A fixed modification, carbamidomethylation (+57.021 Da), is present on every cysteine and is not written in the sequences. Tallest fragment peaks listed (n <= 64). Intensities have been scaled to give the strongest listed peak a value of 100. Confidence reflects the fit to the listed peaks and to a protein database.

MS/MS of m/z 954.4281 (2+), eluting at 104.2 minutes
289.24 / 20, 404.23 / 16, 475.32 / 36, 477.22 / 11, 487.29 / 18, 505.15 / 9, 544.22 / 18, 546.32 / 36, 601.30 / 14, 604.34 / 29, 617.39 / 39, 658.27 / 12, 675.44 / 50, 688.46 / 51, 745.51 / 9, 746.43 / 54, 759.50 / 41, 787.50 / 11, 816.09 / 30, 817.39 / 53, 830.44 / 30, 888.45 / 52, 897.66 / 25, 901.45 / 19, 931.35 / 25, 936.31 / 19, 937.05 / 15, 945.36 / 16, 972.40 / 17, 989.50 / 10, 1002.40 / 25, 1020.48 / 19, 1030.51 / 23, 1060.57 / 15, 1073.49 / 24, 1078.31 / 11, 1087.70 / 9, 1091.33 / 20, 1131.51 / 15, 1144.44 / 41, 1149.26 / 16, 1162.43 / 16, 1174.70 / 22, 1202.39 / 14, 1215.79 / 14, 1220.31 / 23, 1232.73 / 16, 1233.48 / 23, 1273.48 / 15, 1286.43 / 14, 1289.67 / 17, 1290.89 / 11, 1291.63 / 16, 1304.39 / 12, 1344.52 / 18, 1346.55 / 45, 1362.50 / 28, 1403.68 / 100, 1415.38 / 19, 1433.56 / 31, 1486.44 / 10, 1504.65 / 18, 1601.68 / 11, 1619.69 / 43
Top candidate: GGYGR[Methyl]GGDSDAAAAAAAADGGR
Probability correct: 0.85
PTMs: methylation on R5
Molecular formula: C75H118N28O31
Error: -5.3 ppm
Cleavages seen: 18 of 21
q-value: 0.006
Protein match: Major ampullate spidroin 3B variant 3 (MaSp3B3, A0A8X6WIM3)
Observed mass: 1906.842 Da
Order not shown by the fragments: G20-R22
Assignments:
289.24 / 20 "y3", 404.23 / 16 "y4", 475.32 / 36 "y5", 477.22 / 11 "a5", 487.29 / 18 "b5-H2O", 505.15 / 9 "b5", 544.22 / 18 "b6-H2O or y13^2+", 546.32 / 36 "y6", 601.30 / 14 "b7-H2O", 604.34 / 29 "?", 617.39 / 39 "y7", 658.27 / 12 "?", 675.44 / 50 "?", 688.46 / 51 "y8", 745.51 / 9 "?", 746.43 / 54 "?", 759.50 / 41 "y9", 787.50 / 11 "y18^2+", 816.09 / 30 "y19^2+", 817.39 / 53 "?", 830.44 / 30 "y10", 888.45 / 52 "?", 897.66 / 25 "y20^2+", 901.45 / 19 "y11", 931.35 / 25 "?", 936.31 / 19 "b10", 937.05 / 15 "?", 945.36 / 16 "precursor-H2O^2+", 972.40 / 17 "y12", 989.50 / 10 "b11-H2O", 1002.40 / 25 "?", 1020.48 / 19 "?", 1030.51 / 23 "?", 1060.57 / 15 "b12-H2O", 1073.49 / 24 "?", 1078.31 / 11 "b12", 1087.70 / 9 "y13", 1091.33 / 20 "?", 1131.51 / 15 "b13-H2O", 1144.44 / 41 "?", 1149.26 / 16 "?", 1162.43 / 16 "?", 1174.70 / 22 "y14", 1202.39 / 14 "?", 1215.79 / 14 "?", 1220.31 / 23 "?", 1232.73 / 16 "?", 1233.48 / 23 "?", 1273.48 / 15 "b15-H2O", 1286.43 / 14 "?", 1289.67 / 17 "y15", 1290.89 / 11 "?", 1291.63 / 16 "b15", 1304.39 / 12 "?", 1344.52 / 18 "b16-H2O", 1346.55 / 45 "y16", 1362.50 / 28 "b16", 1403.68 / 100 "y17", 1415.38 / 19 "?", 1433.56 / 31 "b17", 1486.44 / 10 "?", 1504.65 / 18 "b18", 1601.68 / 11 "b19-H2O", 1619.69 / 43 "b19"

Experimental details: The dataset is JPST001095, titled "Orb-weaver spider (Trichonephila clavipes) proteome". Organism(s): Trichonephila clavipes. Enzymatic digestion was performed using trypsin. Spectra from LTQ Orbitrap. Fragment masses are of low resolution, good to about 0.5 m/z.